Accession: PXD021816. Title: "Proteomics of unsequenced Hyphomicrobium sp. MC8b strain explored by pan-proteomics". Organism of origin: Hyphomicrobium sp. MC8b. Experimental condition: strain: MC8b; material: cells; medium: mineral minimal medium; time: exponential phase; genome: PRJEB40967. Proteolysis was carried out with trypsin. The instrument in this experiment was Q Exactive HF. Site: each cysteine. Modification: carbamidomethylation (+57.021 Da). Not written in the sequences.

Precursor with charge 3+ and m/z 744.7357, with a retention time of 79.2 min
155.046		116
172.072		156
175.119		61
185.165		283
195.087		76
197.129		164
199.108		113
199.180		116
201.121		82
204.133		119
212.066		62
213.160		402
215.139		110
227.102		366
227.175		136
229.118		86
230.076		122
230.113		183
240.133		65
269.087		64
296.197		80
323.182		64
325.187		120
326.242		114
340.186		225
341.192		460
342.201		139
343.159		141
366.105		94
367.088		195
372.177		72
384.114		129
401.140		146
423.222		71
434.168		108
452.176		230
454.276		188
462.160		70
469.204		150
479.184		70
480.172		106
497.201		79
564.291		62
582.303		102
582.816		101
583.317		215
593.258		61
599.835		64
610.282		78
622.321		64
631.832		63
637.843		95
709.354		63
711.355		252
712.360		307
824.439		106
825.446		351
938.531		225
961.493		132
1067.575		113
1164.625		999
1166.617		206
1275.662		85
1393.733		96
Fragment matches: 204.133 [y2], 341.192 [y3], 454.276 [y4], 583.317 [y5], 712.360 [y6], 825.446 [y7], 938.531 [y8], 1067.575 [y9], 1164.625 [y10], 582.816 [y10++], 1393.733 [y12], 172.072 [b2], 401.140 [b4], 323.182 [y3-H2O], 1275.662 [y11-NH3], 637.843 [y11-H2O++], 155.046 [b2-NH3], 269.087 [b3-NH3], 384.114 [b4-NH3], 497.201 [b5-NH3], 610.282 [b6-NH3], 709.354 [b7-NH3], 185.165 [internal LV-CO], 195.087 [internal HG], 197.129 [internal LT-H2O], 199.108 [internal PE-CO], 199.180 [internal LL-CO], 201.121 [internal DL-CO], 213.160 [internal LV], 215.139 [internal LT], 227.102 [internal PE], 227.175 [internal LL], 229.118 [internal DL], 230.076 [internal ND], 230.113 [internal TQ], 326.242 [internal LLV], 340.186 [internal PEI], 342.201 [internal DLL], 343.159 [internal NDL], 372.177 [internal IQ(deam)E], 711.355 [internal PEIIQ(deam)E]
Proposed peptides:
1. GNNDLLVLTQPEIIQ(deam)EIHGK - very strong, 99%
Modifications: deamidation on Q15
Molecular formula: C98H162N26O33
Matched intensity: 76%
Bond coverage: 12 of 19
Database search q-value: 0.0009
Protein: Methionine synthase (SAMN04488557_4056, A0A1I7NWN2)
Neutral mass: 2231.185 Da
Order taken from the database: G1-N2, N3-D4, L5-L8, T9-Q10, G19-K20